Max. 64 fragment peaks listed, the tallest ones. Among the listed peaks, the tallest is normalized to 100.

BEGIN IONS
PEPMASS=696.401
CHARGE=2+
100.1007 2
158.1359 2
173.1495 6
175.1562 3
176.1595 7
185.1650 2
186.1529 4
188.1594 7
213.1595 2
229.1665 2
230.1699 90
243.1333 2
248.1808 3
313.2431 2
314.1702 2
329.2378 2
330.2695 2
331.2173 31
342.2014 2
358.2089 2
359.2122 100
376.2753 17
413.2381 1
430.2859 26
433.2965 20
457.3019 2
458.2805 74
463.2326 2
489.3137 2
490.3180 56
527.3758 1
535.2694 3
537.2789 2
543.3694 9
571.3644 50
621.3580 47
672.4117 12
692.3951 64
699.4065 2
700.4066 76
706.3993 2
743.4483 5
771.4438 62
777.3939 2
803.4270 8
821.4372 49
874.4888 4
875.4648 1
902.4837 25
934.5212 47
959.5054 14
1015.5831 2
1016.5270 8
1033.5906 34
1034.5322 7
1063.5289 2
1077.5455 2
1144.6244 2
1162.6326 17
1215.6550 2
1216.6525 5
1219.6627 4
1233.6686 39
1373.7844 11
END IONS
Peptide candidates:
1. [+229.1629]-EVLEAMGGK[+229.1629] (confidence 99%)
Share of listed intensity explained: 86% | Bonds covered: 8 of 8 | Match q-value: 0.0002 | Organism: Staphylococcus aureus | Neutral mass: 1390.787 Da | Order not shown by the fragments: none
Marked peaks:
376.2753  y1
433.2965  y2
490.3180  y3
621.3580  y4
692.3951  y5
821.4372  y6
934.5212  y7
1033.5906  y8
359.2122  b1
458.2805  b2
571.3644  b3
700.4066  b4
771.4438  b5
902.4837  b6
959.5054  b7
1016.5270  b8
803.4270  y6-H2O
1015.5831  y8-H2O
331.2173  a1
430.2859  a2
543.3694  a3
672.4117  a4
743.4483  a5
874.4888  a6
185.1650  internal-VL-CO
213.1595  internal-VL
243.1333  internal-LE
314.1702  internal-LEA
342.2014  internal-VLE
413.2381  internal-VLEA
230.1699  whole tag

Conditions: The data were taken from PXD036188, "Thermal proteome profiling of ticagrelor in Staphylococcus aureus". Source organism: Staphylococcus aureus. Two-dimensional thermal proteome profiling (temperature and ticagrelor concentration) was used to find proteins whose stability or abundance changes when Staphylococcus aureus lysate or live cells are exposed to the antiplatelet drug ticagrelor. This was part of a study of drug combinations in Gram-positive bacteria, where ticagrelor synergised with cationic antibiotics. Conditions of this sample: tmt mix: ticagrelor doses and temperatures (2D thermal proteome profiling). Cleaved with trypsin. The peptides were measured on Q Exactive.